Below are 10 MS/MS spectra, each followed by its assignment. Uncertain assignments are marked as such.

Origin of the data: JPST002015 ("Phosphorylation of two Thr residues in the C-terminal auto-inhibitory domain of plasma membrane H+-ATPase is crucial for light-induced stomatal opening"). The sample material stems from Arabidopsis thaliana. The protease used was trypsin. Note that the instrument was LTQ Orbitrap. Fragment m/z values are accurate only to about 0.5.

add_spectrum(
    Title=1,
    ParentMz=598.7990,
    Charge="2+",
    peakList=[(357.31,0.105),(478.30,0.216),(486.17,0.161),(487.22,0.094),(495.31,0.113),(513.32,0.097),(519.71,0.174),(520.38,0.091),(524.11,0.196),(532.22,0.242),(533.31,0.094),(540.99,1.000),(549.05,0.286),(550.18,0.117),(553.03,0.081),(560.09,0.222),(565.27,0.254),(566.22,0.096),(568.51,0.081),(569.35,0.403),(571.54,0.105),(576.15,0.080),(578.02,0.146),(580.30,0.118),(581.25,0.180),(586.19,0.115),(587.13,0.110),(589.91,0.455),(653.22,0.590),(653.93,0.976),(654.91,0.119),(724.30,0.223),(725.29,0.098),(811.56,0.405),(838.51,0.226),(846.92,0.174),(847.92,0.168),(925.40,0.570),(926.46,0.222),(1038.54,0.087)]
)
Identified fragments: 357.31 is y3, 524.11 is y4, 724.30 is y6, 838.51 is y7, 925.40 is y8, 1038.54 is y9, 519.71 is y9++, 586.19 is b6, 513.32 is y5-H3PO4, 589.91 is prec-H2O++, 725.29 is y6 13C, 926.46 is y8 13C
Putative peptide: TGLSNLSS[+79.9663]PLK
ID confidence: 0.90
Close rivals: TGLSNLS[+79.9663]SPLK [0.05]
The fragments leave the site open.

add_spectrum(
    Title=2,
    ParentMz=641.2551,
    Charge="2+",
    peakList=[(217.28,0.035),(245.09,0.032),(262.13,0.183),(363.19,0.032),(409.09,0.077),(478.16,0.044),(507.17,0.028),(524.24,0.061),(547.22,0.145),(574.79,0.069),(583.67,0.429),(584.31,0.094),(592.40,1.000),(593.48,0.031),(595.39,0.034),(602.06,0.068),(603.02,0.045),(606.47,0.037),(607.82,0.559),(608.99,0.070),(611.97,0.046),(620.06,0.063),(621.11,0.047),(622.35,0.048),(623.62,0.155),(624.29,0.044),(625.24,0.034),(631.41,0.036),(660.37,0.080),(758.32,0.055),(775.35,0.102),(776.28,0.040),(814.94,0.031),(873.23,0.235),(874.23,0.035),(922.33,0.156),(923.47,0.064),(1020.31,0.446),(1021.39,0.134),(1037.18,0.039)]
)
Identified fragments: 363.19 is y3, 478.16 is y4, 758.32 is y6, 873.23 is y7, 1020.31 is y8, 262.13 is b2, 409.09 is b3, 524.24 is b4, 547.22 is y5-H3PO4, 660.37 is y6-H3PO4, 775.35 is y7-H3PO4, 922.33 is y8-H3PO4, 245.09 is b2-NH3, 507.17 is b4-NH3, 592.40 is prec-H3PO4++, 874.23 is y7 13C, 923.47 is y8-H3PO4 13C, 1021.39 is y8 13C
Putative peptide: FNFDLS[+79.9663]DSEK
ID confidence: 0.95

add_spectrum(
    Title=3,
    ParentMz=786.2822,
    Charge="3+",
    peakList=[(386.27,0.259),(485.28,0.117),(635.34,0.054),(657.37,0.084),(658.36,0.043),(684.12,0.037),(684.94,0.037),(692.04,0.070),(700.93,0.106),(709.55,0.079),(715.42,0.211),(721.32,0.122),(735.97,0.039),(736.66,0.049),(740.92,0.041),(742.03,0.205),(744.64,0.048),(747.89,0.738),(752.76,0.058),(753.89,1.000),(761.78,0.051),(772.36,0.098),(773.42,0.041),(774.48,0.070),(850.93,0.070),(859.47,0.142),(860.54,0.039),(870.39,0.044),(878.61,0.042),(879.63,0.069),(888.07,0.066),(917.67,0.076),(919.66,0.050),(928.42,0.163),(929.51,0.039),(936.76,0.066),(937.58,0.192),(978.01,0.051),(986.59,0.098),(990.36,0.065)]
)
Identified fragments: 386.27 is y4, 485.28 is y5, 657.37 is y7, 772.36 is y8, 859.47 is y9, 990.36 is y10, 747.89 is y20+++, 850.93 is b14++, 936.76 is b16++, 986.59 is b17++, 635.34 is b11-H3PO4++, 700.93 is b12-H3PO4++, 888.07 is b16-H3PO4++, 937.58 is b17-H3PO4++, 753.89 is prec-H3PO4+++, 658.36 is y7 13C, 773.42 is y8 13C, 860.54 is y9 13C
Putative peptide: NS[+79.9663]QNSC[+57.0215]RSS[+79.9663]GEMSDGDVPGGR
ID confidence: 0.30
Close rivals: NS[+79.9663]QNSC[+57.0215]RS[+79.9663]SGEMSDGDVPGGR [0.25]; NS[+79.9663]QNS[+79.9663]C[+57.0215]RSSGEMSDGDVPGGR [0.15]; NSQNS[+79.9663]C[+57.0215]RSS[+79.9663]GEMSDGDVPGGR [0.10]
The fragments leave the site open.

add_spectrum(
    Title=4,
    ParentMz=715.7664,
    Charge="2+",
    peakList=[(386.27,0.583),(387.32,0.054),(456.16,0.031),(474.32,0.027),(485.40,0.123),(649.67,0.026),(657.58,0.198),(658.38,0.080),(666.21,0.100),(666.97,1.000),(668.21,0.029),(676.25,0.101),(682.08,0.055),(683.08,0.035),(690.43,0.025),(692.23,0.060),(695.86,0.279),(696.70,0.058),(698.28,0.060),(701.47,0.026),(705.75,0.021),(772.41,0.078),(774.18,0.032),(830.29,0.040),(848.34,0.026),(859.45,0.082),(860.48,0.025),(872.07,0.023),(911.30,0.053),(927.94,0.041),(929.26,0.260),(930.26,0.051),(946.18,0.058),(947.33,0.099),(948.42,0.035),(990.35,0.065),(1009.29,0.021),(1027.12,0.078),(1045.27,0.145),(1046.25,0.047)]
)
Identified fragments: 386.27 is y4, 485.40 is y5, 657.58 is y7, 772.41 is y8, 859.45 is y9, 990.35 is y10, 774.18 is b7, 946.18 is b9, 1045.27 is b10, 474.32 is b5-H3PO4, 676.25 is b7-H3PO4, 848.34 is b9-H3PO4, 947.33 is b10-H3PO4, 666.97 is prec-H3PO4++, 387.32 is y4 13C, 658.38 is y7 13C, 860.48 is y9 13C, 948.42 is b10-H3PO4 13C, 1046.25 is b10 13C
Putative peptide: S[+79.9663]SGEMSDGDVPGGR
ID confidence: 0.60
Close rivals: SS[+79.9663]GEMSDGDVPGGR [0.30]
The fragments leave the site open.

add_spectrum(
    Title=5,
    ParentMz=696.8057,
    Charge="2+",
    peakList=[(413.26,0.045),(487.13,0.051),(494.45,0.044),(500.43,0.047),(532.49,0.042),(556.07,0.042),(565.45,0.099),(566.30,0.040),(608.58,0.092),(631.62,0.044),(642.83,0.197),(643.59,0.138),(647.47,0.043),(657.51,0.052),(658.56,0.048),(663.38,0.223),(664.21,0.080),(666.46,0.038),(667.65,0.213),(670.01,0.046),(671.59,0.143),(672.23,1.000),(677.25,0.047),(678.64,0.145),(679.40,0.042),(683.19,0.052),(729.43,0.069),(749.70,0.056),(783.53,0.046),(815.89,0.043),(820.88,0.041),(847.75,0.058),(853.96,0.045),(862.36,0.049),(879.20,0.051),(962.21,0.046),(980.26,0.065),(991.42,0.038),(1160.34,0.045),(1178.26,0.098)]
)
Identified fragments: 413.26 is y4, 729.43 is y7, 879.20 is b9, 980.26 is b10, 1178.26 is b12, 962.21 is b10-H2O, 1160.34 is b12-H2O
Putative peptide: SPS[+79.9663]PSGANTTPTPV
ID confidence: 0.50
Close rivals: S[+79.9663]PSPSGANTTPTPV [0.25]; SPSPS[+79.9663]GANTTPTPV [0.15]
The fragments leave the site open.

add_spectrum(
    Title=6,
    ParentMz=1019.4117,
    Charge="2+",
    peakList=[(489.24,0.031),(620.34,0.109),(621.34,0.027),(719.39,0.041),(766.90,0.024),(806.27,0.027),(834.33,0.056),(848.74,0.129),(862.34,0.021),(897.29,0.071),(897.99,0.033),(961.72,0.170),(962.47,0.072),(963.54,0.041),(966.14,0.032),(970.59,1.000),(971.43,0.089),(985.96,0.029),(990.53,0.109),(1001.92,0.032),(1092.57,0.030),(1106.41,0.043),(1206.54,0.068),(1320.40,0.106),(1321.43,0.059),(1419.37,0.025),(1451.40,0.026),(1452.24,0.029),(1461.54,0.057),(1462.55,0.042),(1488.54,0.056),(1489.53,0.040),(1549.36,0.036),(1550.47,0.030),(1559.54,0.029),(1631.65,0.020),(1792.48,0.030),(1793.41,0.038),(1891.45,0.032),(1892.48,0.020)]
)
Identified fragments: 489.24 is y4, 620.34 is y5, 719.39 is y6, 834.33 is y7, 1092.57 is y9, 1206.54 is y10, 1488.54 is y12, 1559.54 is y13, 897.29 is y15++, 1549.36 is b13, 1792.48 is b15, 1461.54 is y13-H3PO4, 766.90 is y14-H3PO4++, 848.74 is y15-H3PO4++, 1106.41 is b10-H3PO4, 1320.40 is b12-H3PO4, 1451.40 is b13-H3PO4, 970.59 is prec-H3PO4++, 621.34 is y5 13C, 1452.24 is b13-H3PO4 13C, 1462.55 is y13-H3PO4 13C, 1489.53 is y12 13C, 1550.47 is b13 13C
Putative peptide: LMYAAS[+79.9663]DNEEDVMQDVK
ID confidence: 0.99

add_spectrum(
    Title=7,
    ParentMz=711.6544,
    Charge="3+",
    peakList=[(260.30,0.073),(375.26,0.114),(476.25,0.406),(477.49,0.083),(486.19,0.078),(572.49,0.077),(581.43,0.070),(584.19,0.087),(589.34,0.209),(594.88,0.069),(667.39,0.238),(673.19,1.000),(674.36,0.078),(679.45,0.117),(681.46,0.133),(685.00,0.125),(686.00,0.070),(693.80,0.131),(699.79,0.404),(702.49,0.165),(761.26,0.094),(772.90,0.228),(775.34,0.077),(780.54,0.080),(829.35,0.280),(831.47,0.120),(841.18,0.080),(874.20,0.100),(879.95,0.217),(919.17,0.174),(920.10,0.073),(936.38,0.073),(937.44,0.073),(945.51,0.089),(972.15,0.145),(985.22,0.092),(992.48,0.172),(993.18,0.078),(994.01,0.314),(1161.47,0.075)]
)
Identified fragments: 260.30 is y2, 375.26 is y3, 476.25 is y4, 589.34 is y5, 702.49 is y6, 831.47 is y7, 945.51 is y8, 1161.47 is y10, 581.43 is y10++, 681.46 is y12++, 775.34 is y14++, 584.19 is b5, 594.88 is b11++, 772.90 is b14++, 829.35 is b15++, 879.95 is b16++, 994.01 is b18++, 486.19 is b5-H3PO4, 761.26 is b8-H3PO4, 841.18 is b8-H2O, 667.39 is b13-H3PO4++, 780.54 is b15-H3PO4++, 679.45 is prec-H3PO4+++
Putative peptide: ASS[+79.9663]EETSSIDTNELITDLK
ID confidence: 0.50
Close rivals: AS[+79.9663]SEETSSIDTNELITDLK [0.50]
The fragments leave the site open.

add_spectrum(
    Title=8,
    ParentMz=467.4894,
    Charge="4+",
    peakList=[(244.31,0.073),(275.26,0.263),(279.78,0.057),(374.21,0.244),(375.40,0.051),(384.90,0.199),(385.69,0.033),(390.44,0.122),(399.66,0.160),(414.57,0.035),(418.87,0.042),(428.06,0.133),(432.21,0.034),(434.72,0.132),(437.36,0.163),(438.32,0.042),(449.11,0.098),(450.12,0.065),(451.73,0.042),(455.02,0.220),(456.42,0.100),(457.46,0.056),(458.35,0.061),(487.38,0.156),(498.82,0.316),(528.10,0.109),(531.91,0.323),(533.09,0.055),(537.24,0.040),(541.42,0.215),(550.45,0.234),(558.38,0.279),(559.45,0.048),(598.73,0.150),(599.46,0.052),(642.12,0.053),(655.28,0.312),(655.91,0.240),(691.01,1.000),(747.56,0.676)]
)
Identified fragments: 275.26 is y3, 374.21 is y4, 487.38 is y5, 244.31 is y5++, 558.38 is y6, 279.78 is y6++, 384.90 is y8++, 550.45 is b8++, 598.73 is b9++, 399.66 is b9+++, 655.28 is b10++, 437.36 is b10+++, 691.01 is b11++, 747.56 is b12++, 498.82 is b12+++, 531.91 is b13+++, 432.21 is b3-H2O, 642.12 is b11-H3PO4++, 541.42 is b8-H2O++ or y6-NH3, 375.40 is y4 13C, 559.45 is y6 13C
Putative peptide: RHRTLS[+79.9663]ST[+79.9663]PLALVGAK
ID confidence: 0.20
Close rivals: RHRTLS[+79.9663]S[+79.9663]TPLALVGAK [0.20]; RHRT[+79.9663]LS[+79.9663]STPLALVGAK [0.20]; RHRTLSS[+79.9663]T[+79.9663]PLALVGAK [0.15]
The fragments leave the site open.

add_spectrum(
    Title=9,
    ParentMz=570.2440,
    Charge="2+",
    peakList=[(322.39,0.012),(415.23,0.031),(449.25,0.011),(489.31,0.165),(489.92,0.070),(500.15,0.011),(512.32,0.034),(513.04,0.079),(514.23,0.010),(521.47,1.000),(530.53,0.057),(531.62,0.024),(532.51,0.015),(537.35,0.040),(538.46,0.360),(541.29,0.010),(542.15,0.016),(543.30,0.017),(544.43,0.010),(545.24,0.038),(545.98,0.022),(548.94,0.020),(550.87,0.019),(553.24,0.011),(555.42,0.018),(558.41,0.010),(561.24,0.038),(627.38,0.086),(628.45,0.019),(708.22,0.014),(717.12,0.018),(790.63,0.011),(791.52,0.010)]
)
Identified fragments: 530.53 is y4, 627.38 is y5, 415.23 is b3-H3PO4, 512.32 is b4-H3PO4, 521.47 is prec-H3PO4++, 561.24 is prec-H2O++, 531.62 is y4 13C, 628.45 is y5 13C
Putative peptide: [+42.0106]-M[+15.9949]RS[+79.9663]PHAFR
ID confidence: 0.90

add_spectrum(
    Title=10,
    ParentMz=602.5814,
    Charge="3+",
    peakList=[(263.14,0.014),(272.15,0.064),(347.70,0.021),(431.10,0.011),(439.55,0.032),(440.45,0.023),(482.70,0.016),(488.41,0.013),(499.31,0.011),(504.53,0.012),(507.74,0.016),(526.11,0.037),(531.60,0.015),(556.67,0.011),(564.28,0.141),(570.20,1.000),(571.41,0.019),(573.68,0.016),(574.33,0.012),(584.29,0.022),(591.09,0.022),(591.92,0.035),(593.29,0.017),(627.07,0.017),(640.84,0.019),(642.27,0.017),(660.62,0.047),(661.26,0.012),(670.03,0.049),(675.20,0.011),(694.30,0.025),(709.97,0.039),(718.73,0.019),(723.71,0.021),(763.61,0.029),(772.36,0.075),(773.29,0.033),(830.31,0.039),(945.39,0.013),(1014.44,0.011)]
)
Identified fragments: 272.15 is y2, 526.11 is y4, 694.30 is y6, 347.70 is y6++, 772.36 is y13++, 439.55 is y8-H3PO4++, 564.28 is y10-H2O++, 723.71 is y13-H3PO4++, 1014.44 is b9-H3PO4, 591.92 is b11-H3PO4++, 570.20 is prec-H3PO4+++
Putative peptide: FDFLHGIDS[+79.9663]PASS[+79.9663]PR
ID confidence: 0.55
Close rivals: FDFLHGIDS[+79.9663]PAS[+79.9663]SPR [0.45]
The fragments leave the site open.